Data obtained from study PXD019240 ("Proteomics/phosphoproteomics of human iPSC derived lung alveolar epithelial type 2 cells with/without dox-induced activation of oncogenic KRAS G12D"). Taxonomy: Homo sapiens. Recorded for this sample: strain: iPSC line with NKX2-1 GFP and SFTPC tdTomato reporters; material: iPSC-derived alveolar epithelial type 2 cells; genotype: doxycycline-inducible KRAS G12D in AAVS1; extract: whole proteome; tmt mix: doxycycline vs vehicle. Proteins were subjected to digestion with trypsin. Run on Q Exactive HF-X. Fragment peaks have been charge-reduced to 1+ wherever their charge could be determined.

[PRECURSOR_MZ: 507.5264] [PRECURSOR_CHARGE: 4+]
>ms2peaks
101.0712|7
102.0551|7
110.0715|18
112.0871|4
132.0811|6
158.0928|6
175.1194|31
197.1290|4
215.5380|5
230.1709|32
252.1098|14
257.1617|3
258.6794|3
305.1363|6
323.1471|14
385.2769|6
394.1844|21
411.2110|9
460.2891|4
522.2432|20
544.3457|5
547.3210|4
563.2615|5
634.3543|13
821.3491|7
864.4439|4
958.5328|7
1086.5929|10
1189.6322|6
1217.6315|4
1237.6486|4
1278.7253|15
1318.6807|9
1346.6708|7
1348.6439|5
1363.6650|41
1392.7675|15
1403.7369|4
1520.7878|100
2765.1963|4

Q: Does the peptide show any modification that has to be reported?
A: The answer is yes: a TMT 6/10/11-plex tag on K9.

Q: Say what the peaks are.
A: y1 +R at 175.1194; y4 +SVV at 460.2891; y5 +S at 547.3210; y6 +S at 634.3543; y8 +TE at 864.4439; y10 +GK(+229.16) at 1278.7253; y11 +N at 1392.7675; b2 +HN at 252.1098; b3 +A at 323.1471; b4 +A at 394.1844; b5 +Q at 522.2432; y1-17 at 158.0928; y2-17 at 257.1617; b3-18 at 305.1363; Q immonium at 101.0712; E immonium at 102.0551; H immonium at 110.0715; R-17 immonium at 112.0871; whole tag at 230.1709

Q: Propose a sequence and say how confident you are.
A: HNAAQINGK(+229.16)TESSSVVR
Probability: 99%
Runners-up: nothing close

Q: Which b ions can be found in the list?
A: b2, b3, b4 and b5.